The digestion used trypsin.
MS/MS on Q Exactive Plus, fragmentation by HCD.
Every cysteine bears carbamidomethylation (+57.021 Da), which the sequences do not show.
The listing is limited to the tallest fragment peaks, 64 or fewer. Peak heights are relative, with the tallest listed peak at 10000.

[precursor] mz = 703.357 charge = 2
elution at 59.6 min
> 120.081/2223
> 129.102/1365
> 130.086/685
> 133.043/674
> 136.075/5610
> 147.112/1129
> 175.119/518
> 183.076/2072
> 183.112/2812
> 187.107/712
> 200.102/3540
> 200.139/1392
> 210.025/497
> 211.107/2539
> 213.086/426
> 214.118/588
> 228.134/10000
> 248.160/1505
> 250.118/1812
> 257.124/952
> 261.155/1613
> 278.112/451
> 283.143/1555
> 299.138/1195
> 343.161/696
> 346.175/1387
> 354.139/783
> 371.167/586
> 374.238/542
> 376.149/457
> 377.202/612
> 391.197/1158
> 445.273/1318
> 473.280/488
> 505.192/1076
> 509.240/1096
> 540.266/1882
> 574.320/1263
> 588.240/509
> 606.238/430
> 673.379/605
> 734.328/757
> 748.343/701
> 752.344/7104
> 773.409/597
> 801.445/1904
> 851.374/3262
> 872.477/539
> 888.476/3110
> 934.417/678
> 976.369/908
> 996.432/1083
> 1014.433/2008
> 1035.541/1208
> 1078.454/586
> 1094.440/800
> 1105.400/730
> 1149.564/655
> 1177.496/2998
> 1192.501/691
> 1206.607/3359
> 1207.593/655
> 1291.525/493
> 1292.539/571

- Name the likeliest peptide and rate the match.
  AQGNFSGAVEALNK
Posterior probability: 99%

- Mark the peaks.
  120.081,immonium F
129.102,y1-H2O
130.086,y1-NH3
147.112,y1
183.076,b2-NH3
200.102,b2
228.134,int(GAV)
257.124,b3
261.155,y2
354.139,b4-NH3
371.167,b4
374.238,y3
445.273,y4
574.320,y5
588.240,b6-NH3
801.445,y8
888.476,y9
1035.541,y10
1206.607,y12

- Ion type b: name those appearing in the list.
  b2, b3 and b4.

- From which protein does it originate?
  ER membrane protein complex subunit 2 (AXG93_3218s1240, A0A176WIM9), residues 145 to 158 (shared; other genes: 1).

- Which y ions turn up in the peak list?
  y1, y2, y3, y4, y5, y8, y9, y10 and y12.